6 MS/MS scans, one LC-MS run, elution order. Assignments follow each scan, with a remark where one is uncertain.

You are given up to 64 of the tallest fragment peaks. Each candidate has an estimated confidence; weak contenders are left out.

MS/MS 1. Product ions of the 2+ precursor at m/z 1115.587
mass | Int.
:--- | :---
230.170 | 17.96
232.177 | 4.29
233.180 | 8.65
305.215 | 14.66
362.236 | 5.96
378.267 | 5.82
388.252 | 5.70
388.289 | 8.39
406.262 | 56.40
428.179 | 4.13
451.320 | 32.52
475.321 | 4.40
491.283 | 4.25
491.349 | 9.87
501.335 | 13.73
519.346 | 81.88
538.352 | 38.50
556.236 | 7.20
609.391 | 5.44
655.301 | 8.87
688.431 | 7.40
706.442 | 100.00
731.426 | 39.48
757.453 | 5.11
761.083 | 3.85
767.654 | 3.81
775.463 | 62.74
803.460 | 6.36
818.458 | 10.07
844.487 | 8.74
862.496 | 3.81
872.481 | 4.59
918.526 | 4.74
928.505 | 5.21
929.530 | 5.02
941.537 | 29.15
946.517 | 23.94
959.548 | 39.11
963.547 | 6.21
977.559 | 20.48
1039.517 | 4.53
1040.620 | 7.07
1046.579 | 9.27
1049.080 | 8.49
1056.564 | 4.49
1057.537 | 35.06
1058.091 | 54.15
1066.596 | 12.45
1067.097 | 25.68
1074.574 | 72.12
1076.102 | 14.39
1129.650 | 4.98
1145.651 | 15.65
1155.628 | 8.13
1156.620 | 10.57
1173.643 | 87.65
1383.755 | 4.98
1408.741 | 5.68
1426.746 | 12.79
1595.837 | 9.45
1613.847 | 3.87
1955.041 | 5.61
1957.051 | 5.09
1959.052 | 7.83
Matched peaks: y(1) 451.320, y(2) 538.352, y(3) 609.391, y(4) 706.442, b(1) 406.262, b(2) 519.346, b(4) 731.426, b(5) 818.458, b(6) 946.517, b(7) 1074.574, b(8) 1173.643, y(4)-H2O 688.431, y(5)-H3PO4 775.463, y(6)-H3PO4 862.496, y(7)-H3PO4 959.548, y(7)-H2O 1039.517, y(13)-H3PO4 1613.847, b(2)-H2O 501.335, b(6)-H2O 928.505, b(7)-H2O 1056.564, b(8)-H2O 1155.628, b(8)-NH3 1156.620, b(11)-H3PO4 1426.746, a(1) 378.267, a(2) 491.349, a(6) 918.526, a(7) 1046.579, a(8) 1145.651, precursor-H3PO4++ 1066.596, int. PDSQ 428.179, int. PDSQQ 556.236, int. PDSQQV 655.301, tag ion 305.215, precursor-H3PO4++ isotope 1067.097
First choice: [TMTpro]-TLPDSQQVPSS[Phospho]PASK[TMTpro], almost certain, 98%
Share of listed intensity explained: 73%

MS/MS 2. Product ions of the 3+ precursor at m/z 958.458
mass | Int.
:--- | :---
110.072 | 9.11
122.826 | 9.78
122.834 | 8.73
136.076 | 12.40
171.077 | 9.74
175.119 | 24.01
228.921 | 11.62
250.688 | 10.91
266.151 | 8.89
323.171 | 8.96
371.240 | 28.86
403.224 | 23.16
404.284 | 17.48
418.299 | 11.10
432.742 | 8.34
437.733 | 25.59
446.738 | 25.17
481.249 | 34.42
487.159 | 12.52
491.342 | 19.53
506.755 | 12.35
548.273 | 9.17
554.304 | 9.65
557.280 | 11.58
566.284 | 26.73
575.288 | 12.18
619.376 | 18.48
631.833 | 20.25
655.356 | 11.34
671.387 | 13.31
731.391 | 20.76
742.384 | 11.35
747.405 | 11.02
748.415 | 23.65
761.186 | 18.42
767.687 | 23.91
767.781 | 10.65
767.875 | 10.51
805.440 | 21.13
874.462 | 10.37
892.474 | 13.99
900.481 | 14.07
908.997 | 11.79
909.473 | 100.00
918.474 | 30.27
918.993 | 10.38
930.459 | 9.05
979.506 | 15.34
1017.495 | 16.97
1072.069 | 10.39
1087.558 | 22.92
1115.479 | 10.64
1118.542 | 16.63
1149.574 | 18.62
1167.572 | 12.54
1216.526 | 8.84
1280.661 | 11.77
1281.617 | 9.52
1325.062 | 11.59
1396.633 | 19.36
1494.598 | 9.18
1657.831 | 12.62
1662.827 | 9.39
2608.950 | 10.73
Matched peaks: y(1) 175.119, y(3) 371.240, y(11) 1115.479, y(12) 1216.526, y(14) 1494.598, b(1) 404.284, b(4) 619.376, b(5) 748.415, b(6) 805.440, b(7) 892.474, b(8) 979.506, b(10) 1167.572, b(11) 1280.661, b(14) 1657.831, y(6)-H3PO4 554.304, y(7)-H3PO4 655.356, y(8)-H3PO4 742.384, y(10)-H3PO4 930.459, y(11)-H3PO4 1017.495, y(12)-H3PO4 1118.542, y(13)-H3PO4 1281.617, y(14)-H3PO4 1396.633, b(7)-H2O 874.462, b(10)-H2O 1149.574, immonium Y 136.076
First choice: [TMTpro]-VAGSEGSSSTLVDYTSTSSTGGS[Phospho]PVR, almost certain, 98%
Share of listed intensity explained: 36%

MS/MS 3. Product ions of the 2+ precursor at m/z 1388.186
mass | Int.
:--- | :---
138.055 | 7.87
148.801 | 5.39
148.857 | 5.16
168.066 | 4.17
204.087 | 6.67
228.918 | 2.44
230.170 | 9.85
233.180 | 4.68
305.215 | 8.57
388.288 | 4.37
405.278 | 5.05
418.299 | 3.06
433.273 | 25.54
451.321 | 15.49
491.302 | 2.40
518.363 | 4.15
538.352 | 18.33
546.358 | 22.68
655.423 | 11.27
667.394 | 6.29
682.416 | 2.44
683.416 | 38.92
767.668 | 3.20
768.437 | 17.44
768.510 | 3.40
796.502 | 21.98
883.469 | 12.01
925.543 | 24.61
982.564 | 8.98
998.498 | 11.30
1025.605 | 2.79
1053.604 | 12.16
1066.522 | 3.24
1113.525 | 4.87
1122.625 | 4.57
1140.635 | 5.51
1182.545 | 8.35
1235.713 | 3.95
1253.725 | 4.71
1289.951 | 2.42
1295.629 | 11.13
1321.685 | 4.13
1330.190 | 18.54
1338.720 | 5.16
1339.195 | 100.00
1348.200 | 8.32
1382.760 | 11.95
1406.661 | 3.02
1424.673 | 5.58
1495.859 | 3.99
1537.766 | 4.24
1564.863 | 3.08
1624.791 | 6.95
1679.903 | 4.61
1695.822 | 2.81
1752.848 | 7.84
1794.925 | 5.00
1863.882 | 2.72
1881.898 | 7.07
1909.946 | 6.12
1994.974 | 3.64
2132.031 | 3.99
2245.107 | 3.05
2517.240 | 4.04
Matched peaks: y(1) 451.321, y(2) 538.352, y(3) 667.394, y(4) 768.437, y(5) 883.469, y(6) 998.498, y(7) 1113.525, b(1) 433.273, b(2) 546.358, b(3) 683.416, b(4) 796.502, b(5) 925.543, b(6) 982.564, b(7) 1053.604, b(8) 1140.635, b(9) 1253.725, b(10) 1382.760, b(11) 1495.859, y(8)-H3PO4 1182.545, y(9)-H3PO4 1295.629, y(10)-H3PO4 1424.673, y(11)-H3PO4 1537.766, y(12)-H3PO4 1624.791, y(13)-H3PO4 1695.822, y(14)-H3PO4 1752.848, y(15)-H3PO4 1881.898, y(16)-H3PO4 1994.974, y(17)-H3PO4 2132.031, y(17)-H3PO4++ 1066.522, y(18)-H3PO4 2245.107, b(8)-H2O 1122.625, b(9)-H2O 1235.713, b(12)-H3PO4 1564.863, b(13)-H3PO4 1679.903, b(14)-H3PO4 1794.925, b(15)-H3PO4 1909.946, a(1) 405.278, a(2) 518.363, a(3) 655.423, a(4) 768.510, a(7) 1025.605, precursor-H3PO4++ 1339.195, tag ion 305.215
First choice: [TMTpro]-QLHIEGASLELS[Phospho]DDDTESK[TMTpro], almost certain, 99%
Share of listed intensity explained: 82%

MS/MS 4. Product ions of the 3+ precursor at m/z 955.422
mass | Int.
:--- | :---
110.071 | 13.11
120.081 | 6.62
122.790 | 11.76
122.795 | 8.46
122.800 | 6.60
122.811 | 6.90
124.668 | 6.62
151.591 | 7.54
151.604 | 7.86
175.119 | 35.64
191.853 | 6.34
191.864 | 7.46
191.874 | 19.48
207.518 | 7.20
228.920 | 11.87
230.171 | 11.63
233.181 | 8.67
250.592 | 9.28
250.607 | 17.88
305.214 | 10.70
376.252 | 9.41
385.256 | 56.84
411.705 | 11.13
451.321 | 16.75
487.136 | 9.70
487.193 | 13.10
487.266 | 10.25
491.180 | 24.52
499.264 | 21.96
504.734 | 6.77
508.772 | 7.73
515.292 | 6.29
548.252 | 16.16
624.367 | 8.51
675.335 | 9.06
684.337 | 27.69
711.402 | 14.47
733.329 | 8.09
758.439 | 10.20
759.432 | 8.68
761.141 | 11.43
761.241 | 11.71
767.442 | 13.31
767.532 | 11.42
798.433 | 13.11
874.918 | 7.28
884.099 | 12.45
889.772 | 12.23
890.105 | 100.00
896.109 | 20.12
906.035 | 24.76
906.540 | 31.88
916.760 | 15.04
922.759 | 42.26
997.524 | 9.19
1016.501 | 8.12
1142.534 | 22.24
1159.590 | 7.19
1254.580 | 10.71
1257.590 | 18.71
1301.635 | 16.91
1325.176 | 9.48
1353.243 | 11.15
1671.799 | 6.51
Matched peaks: y(1) 175.119, y(3) 385.256, y(7)++ 411.705, y(9)++ 504.734, y(10)++ 548.252, b(1) 376.252, b(3) 624.367, b(4) 711.402, b(5) 798.433, b(7) 1016.501, b(10) 1301.635, y(10)-H3PO4 997.524, y(10)-H3PO4++ 499.264, y(14)-H3PO4++ 733.329, b(14)-H3PO4 1671.799, precursor-H3PO4+++ 922.759, immonium F 120.081, tag ion 305.214
First choice: [TMTpro]-ATFSSMSGLDSVS[Phospho]DSGEGRGS[Phospho]PLR, about even, 50% / [TMTpro]-ATFSSMSGLDS[Phospho]VSDSGEGRGS[Phospho]PLR, about even, 40%
The doubt is over which residue is modified.

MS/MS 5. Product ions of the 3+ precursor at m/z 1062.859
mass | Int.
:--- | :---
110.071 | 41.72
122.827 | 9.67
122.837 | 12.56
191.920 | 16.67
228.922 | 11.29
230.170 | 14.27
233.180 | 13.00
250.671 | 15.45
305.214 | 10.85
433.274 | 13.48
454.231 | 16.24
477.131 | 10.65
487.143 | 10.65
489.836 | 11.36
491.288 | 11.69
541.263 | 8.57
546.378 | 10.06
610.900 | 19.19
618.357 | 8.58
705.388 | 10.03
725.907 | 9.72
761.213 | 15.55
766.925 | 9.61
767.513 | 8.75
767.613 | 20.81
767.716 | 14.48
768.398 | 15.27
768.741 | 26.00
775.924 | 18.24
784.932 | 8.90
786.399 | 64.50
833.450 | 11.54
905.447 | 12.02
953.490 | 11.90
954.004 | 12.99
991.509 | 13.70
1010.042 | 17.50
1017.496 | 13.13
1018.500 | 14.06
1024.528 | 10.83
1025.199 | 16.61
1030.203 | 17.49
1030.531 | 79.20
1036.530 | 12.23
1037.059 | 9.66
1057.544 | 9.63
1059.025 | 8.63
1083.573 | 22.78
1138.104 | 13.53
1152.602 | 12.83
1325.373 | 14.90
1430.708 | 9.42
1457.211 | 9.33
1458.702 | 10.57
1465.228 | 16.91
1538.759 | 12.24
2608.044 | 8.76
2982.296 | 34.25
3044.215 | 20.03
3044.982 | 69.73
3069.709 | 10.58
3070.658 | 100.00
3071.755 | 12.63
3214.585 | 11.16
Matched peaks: y(8) 786.399, y(14) 1538.759, b(1) 433.274, b(4) 618.357, b(5) 705.388, b(6) 833.450, b(14)++ 1059.025, y(8)-H2O 768.398, y(9)-H2O 905.447, b(8)-H3PO4 1017.496, b(10)-H3PO4++ 775.924, b(13)-H3PO4++ 953.490, b(14)-H3PO4++ 1010.042, b(15)-H3PO4++ 1083.573, precursor-H3PO4+++ 1030.203, int. PLGAD 454.231, int. PLGADS 541.263, immonium H 110.071, tag ion 305.214, b(8)-H3PO4 isotope 1018.500
First choice: [TMTpro]-QGGASQS[Phospho]DK[TMTpro]TPEELFHPLGADSQV, about even, 45% / [TMTpro]-QGGASQSDK[TMTpro]T[Phospho]PEELFHPLGADSQV, about even, 45%
The doubt is over which residue is modified.

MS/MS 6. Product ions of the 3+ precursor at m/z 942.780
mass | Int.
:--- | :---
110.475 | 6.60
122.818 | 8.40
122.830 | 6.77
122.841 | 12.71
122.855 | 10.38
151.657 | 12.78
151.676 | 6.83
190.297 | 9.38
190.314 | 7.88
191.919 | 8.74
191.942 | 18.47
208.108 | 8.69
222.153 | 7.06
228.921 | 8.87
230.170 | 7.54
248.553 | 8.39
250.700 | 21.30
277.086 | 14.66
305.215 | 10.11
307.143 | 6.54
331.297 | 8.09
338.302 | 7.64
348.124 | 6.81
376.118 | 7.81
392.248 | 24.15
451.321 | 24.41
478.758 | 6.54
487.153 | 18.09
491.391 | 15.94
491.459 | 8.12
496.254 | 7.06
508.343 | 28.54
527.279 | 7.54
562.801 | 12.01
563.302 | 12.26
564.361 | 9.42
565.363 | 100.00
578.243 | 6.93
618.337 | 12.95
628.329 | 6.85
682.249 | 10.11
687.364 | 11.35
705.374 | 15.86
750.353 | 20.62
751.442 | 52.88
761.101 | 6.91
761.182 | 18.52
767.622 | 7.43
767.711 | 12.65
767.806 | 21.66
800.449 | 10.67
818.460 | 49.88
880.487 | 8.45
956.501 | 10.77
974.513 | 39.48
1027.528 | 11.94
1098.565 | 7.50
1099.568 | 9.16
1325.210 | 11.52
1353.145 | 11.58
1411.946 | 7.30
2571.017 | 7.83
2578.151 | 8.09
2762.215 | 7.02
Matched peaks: y(1) 451.321, y(2) 508.343, y(3) 565.363, y(4) 751.442, y(5) 880.487, y(6) 1027.528, y(7) 1098.565, b(1) 392.248, b(3) 618.337, b(4) 705.374, b(5) 818.460, b(4)-H2O 687.364, b(5)-H2O 800.449, b(7)-H3PO4 974.513, int. M[Oxidation]E 277.086, int. AM[Oxidation]E 348.124, int. MED 376.118, tag ion 305.215, y(7) isotope 1099.568
First choice: [TMTpro]-SPESLSS[Phospho]PAMEDLAM[Oxidation]EWGGK[TMTpro], highly likely, 85% / [TMTpro]-SPESLS[Phospho]SPAMEDLAM[Oxidation]EWGGK[TMTpro], less likely, 15%
The doubt is over which residue is modified.
Share of listed intensity explained: 49%

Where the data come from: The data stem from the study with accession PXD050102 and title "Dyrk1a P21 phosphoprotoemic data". Sample origin: Mus musculus. Whole brains snap-frozen, trypsin-digested, fractionated by solid-phase extraction; phosphopeptides enriched by site-specific antibody immunoaffinity (protein A beads); LC-MS/MS on Orbitrap Fusion. Experimental condition: material: whole brain; time: postnatal day 21; extract: phosphopeptide immunoaffinity enrichment. enzyme=trypsin. Instrument = Orbitrap Fusion; fragmentation = HCD.